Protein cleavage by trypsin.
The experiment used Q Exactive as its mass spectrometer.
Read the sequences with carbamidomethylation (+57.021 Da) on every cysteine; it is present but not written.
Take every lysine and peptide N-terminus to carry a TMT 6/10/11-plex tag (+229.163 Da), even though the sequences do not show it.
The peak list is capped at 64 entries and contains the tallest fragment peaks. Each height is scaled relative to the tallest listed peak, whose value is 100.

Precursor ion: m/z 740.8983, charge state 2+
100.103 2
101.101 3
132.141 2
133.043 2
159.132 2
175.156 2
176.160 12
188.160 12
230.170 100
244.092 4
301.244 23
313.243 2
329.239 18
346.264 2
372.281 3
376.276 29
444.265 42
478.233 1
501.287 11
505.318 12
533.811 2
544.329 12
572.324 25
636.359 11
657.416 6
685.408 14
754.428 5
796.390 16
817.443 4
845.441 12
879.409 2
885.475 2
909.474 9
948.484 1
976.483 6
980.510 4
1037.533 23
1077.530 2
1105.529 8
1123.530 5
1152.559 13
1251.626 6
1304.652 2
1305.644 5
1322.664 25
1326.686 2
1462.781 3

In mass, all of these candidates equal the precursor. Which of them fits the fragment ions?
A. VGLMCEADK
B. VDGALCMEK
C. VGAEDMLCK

B, that is, VDGALCMEK. For the b and y ions, the match counts are 4 for A, 16 for B and 4 for C.

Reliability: 99%
Peak labels: 133.043 imm. C(cam); 230.170 tag ion; 244.092 int. DGA; 301.244 a1; 329.239 b1; 376.276 y1; 444.265 b2; 501.287 b3; 505.318 y2; 544.329 a4; 572.324 b4; 636.359 y3; 657.416 a5; 685.408 b5; 796.390 y4; 817.443 a6; 845.441 b6; 909.474 y5; 948.484 a7; 976.483 b7; 980.510 y6; 1037.533 y7; 1077.530 a8; 1105.529 b8; 1152.559 y8